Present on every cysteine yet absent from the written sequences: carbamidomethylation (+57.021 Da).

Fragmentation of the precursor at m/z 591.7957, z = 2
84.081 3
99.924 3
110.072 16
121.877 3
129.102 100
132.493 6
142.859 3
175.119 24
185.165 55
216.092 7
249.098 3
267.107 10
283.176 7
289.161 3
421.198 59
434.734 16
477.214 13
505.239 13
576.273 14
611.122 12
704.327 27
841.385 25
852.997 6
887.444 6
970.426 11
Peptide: LVEHQASENR (very strong)
Error: -1.7 ppm | Share of listed intensity explained: 61% | Bond coverage: 7 of 9 | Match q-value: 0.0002 | Species: Pseudomonas putida | Neutral mass: 1181.577 Da
Annotated peaks: {"y_1": 175.119, "y_2": 289.161, "y_4": 505.239, "y_5": 576.273, "y_6": 704.327, "y_7": 841.385, "y_7^2": 421.198, "y_8": 970.426, "y_8-17^2": 477.214, "a_2": 185.165, "internal EH-18": 249.098, "internal EH": 267.107, "Imm-H": 110.072}

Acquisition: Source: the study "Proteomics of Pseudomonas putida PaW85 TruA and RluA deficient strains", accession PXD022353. Sample from Pseudomonas putida KT2440. The sample: strain: PaW85 (KT2440 isogenic); material: whole cells; genotype: truA deletion; medium: M9 glucose + casamino acids; time: mid-log phase. Peptides were produced with trypsin as the protease. Instrument for these spectra: LTQ Orbitrap XL.